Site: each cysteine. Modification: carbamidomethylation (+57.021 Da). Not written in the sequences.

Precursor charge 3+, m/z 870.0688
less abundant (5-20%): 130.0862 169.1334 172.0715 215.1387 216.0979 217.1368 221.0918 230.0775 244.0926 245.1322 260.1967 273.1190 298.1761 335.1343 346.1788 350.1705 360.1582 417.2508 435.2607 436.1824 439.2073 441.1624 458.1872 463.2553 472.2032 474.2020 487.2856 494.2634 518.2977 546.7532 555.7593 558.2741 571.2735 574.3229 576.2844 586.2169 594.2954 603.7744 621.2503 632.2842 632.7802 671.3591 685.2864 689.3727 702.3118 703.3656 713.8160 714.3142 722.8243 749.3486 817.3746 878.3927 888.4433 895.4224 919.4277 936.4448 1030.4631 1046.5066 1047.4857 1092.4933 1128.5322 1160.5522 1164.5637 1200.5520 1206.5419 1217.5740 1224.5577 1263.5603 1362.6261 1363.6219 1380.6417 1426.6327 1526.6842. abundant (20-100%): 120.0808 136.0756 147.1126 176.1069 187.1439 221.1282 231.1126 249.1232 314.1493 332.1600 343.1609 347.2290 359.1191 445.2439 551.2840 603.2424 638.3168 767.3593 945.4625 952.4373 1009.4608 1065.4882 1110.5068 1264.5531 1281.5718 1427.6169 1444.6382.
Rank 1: FTTIMLDNEVYGNTGGQESGM(+15.99)SIK
Posterior probability: 99%
PTMs: oxidation on M21
Matched intensity: 87%
Bonds covered: 20 of 23
Measured neutral mass: 2607.185 Da
Fragment annotation: 147.1126 y1; 260.1967 y2; 347.2290 y3; 494.2634 y4; 551.2840 y5; 638.3168 y6; 767.3593 y7; 895.4224 y8; 952.4373 y9; 1009.4608 y10; 1110.5068 y11; 555.7593 y11^2; 1224.5577 y12; 1281.5718 y13; 1444.6382 y14; 722.8243 y14^2; 249.1232 b2; 350.1705 b3; 463.2553 b4; 594.2954 b5; 936.4448 b8; 1065.4882 b9; 1164.5637 b10; 130.0862 y1-NH3; 487.2856 y5-CH4SO; 574.3229 y6-CH4SO; 703.3656 y7-CH4SO; 749.3486 y7-H2O; 878.3927 y8-NH3; 439.2073 y8-H2O^2; 888.4433 y9-CH4SO; 945.4625 y10-CH4SO; 1046.5066 y11-CH4SO; 1092.4933 y11-H2O; 546.7532 y11-H2O^2; 1160.5522 y12-CH4SO; 1206.5419 y12-H2O; 603.7744 y12-H2O^2; 1217.5740 y13-CH4SO; 1263.5603 y13-H2O; 1264.5531 y13-NH3; 632.2842 y13-H2O^2; 632.7802 y13-NH3^2; 1380.6417 y14-CH4SO; 1426.6327 y14-H2O; 1427.6169 y14-NH3; 713.8160 y14-H2O^2; 714.3142 y14-NH3^2; 1526.6842 y15-NH3; 231.1126 b2-H2O; 332.1600 b3-H2O; 445.2439 b4-H2O; 576.2844 b5-H2O; 689.3727 b6-H2O; 919.4277 b8-NH3; 1047.4857 b9-H2O; 221.1282 a2; 435.2607 a4; 172.0715 internal GN; 187.1439 internal TI-CO; 215.1387 internal TI; 216.0979 internal NT; 217.1368 internal IM-CO; 221.0918 internal YG; 230.0775 internal DN; 244.0926 internal NE; 245.1322 internal IM; 273.1190 internal GNT; 335.1343 internal YGN; 343.1609 internal LDN; 346.1788 internal TIM; 359.1191 internal DNE; 360.1582 internal MLD; 436.1824 internal YGNT; 458.1872 internal DNEV; 472.2032 internal LDNE; 474.2020 internal MLDN; 120.0808 immonium F; 136.0756 immonium Y

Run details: Conditions of this sample: organism: microbial mat metagenome (Epsilon- and Gammaproteobacteria); material: filamentous microbial biofilm; setting: shallow-water marine gas vent, about 3 m depth; extract: total protein, Laemmli buffer and urea, in-gel trypsin digest; method: label-free nanoLC-MS/MS, C18, Q Exactive HF, data-dependent acquisition. Digestion was done with trypsin.